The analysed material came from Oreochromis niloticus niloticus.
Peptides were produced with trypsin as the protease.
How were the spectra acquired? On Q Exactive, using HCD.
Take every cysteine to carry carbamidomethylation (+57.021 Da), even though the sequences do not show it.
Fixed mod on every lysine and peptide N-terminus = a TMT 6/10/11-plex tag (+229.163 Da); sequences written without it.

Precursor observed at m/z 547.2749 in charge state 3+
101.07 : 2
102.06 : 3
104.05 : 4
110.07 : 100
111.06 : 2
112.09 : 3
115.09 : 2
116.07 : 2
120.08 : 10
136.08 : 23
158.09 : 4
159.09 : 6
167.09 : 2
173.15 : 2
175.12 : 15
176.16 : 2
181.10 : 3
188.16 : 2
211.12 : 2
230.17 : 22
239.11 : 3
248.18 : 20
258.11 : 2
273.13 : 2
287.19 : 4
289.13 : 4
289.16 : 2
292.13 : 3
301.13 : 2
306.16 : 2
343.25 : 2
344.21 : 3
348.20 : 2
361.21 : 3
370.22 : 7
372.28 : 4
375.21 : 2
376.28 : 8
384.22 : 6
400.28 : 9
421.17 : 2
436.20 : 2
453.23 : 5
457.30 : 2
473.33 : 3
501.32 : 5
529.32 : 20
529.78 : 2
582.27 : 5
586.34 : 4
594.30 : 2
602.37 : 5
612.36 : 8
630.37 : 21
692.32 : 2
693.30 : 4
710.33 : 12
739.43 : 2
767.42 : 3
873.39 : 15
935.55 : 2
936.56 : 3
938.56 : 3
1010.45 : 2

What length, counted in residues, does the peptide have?
It contains 11 residues.

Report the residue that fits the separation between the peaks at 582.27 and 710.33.
Delta = 128.06; match: glutamine (Q) (residue mass 128.06).

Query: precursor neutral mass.
Multiplying (m/z − 1.00728) by 3 gives a neutral mass of 1638.803 Da.

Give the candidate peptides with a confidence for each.
GLETHYQEFMR [99%]

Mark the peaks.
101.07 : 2 [imm(Q)]
102.06 : 3 [imm(E)]
104.05 : 4 [imm(M)]
110.07 : 100 [imm(H)]
111.06 : 2 [unknown]
112.09 : 3 [imm(R-NH3)]
115.09 : 2 [unknown]
116.07 : 2 [unknown]
120.08 : 10 [imm(F)]
136.08 : 23 [imm(Y)]
158.09 : 4 [y1-NH3]
159.09 : 6 [unknown]
167.09 : 2 [unknown]
173.15 : 2 [unknown]
175.12 : 15 [y1]
176.16 : 2 [unknown]
181.10 : 3 [unknown]
188.16 : 2 [unknown]
211.12 : 2 [TH-CO internal]
230.17 : 22 [intact tag]
239.11 : 3 [TH internal]
248.18 : 20 [unknown]
258.11 : 2 [QE internal]
273.13 : 2 [HY-CO internal]
287.19 : 4 [b1]
289.13 : 4 [y2-NH3]
289.16 : 2 [unknown]
292.13 : 3 [YQ internal]
301.13 : 2 [HY internal]
306.16 : 2 [y2]
343.25 : 2 [unknown]
344.21 : 3 [unknown]
348.20 : 2 [unknown]
361.21 : 3 [unknown]
370.22 : 7 [unknown]
372.28 : 4 [a2]
375.21 : 2 [b5-H2O^2]
376.28 : 8 [unknown]
384.22 : 6 [b5^2]
400.28 : 9 [b2]
421.17 : 2 [YQE internal]
436.20 : 2 [y3-NH3]
453.23 : 5 [y3]
457.30 : 2 [unknown]
473.33 : 3 [unknown]
501.32 : 5 [a3]
529.32 : 20 [b3]
529.78 : 2 [b7^2]
582.27 : 5 [y4]
586.34 : 4 [unknown]
594.30 : 2 [b8^2]
602.37 : 5 [a4]
612.36 : 8 [b4-H2O]
630.37 : 21 [b4]
692.32 : 2 [y5-H2O]
693.30 : 4 [y5-NH3]
710.33 : 12 [y5]
739.43 : 2 [a5]
767.42 : 3 [b5]
873.39 : 15 [y6]
935.55 : 2 [unknown]
936.56 : 3 [unknown]
938.56 : 3 [unknown]
1010.45 : 2 [y7]

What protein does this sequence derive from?
Desmoplakin a (DSP, I3JTG4), residues 586 to 596.

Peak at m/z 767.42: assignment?
The peak at m/z 767.42 is b5: the first 5 residues (GLETH), charge 1+.